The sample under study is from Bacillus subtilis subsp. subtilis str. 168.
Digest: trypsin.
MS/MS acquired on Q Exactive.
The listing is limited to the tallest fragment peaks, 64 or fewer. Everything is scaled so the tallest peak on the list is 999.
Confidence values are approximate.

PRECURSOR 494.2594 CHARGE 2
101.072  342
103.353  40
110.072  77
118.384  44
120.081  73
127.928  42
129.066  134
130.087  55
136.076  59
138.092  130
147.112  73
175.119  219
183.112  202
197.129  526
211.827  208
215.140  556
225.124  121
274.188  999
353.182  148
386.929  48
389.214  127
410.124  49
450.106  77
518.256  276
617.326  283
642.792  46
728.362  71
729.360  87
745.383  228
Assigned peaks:
mz,ion
101.072,immonium Q
175.119,y1
215.140,a2
225.124,b2-H2O
274.188,y2
353.182,b3-H2O
389.214,y3
518.256,y4
617.326,y5
728.362,y6-NH3
745.383,y6
Top candidate: EIQVEDVR - 99%
PTMs: none
Calculated monoisotopic mass: 986.5033 Da
Species: Bacillus subtilis
Precursor neutral mass: 986.504 Da